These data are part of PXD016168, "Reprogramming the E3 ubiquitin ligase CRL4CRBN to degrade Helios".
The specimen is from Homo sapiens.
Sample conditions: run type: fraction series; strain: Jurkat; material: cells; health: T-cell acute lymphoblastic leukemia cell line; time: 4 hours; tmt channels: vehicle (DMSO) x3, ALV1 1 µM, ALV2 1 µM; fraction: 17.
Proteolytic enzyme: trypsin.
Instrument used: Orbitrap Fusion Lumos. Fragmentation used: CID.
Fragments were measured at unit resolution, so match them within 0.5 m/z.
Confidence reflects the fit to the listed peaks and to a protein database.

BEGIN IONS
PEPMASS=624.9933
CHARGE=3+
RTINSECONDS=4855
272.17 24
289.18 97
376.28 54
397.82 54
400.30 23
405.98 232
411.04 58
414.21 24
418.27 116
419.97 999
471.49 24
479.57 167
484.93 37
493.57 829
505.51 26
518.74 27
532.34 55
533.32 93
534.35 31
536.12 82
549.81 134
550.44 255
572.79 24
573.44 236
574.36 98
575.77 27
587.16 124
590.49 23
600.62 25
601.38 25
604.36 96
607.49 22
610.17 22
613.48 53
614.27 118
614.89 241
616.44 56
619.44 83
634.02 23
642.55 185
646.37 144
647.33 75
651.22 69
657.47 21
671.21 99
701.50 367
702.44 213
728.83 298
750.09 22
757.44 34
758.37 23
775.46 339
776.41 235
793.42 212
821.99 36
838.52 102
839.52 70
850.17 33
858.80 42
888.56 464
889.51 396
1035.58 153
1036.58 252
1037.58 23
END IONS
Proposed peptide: (tmt)-LTEQHFIELDENR, probability 0.99
Mods: a TMT 6/10/11-plex tag on the N-terminus
Formula: C79[13C]4H130N21[15N]O27
Monoisotopic mass: 1871.9580 Da
Error: +0.0 ppm
Matched intensity: 62%
Bonds covered: 10 of 12
Ion assignments: {"289.18": "y2", "418.27": "y3", "533.32": "y4", "646.37": "y5", "775.46": "y6", "888.56": "y7", "1035.58": "y8", "587.16": "y9²⁺", "573.44": "b3", "701.50": "b4", "838.52": "b5", "419.97": "b5²⁺", "493.57": "b6²⁺", "549.81": "b7²⁺", "614.27": "b8²⁺", "671.21": "b9²⁺", "728.83": "b10²⁺", "850.17": "b12²⁺", "272.17": "y2-NH3", "400.30": "y3-H2O", "619.44": "parent-H2O³⁺", "534.35": "y4+i", "574.36": "b3+i", "647.33": "y5+i", "702.44": "b4+i", "839.52": "b5+i"}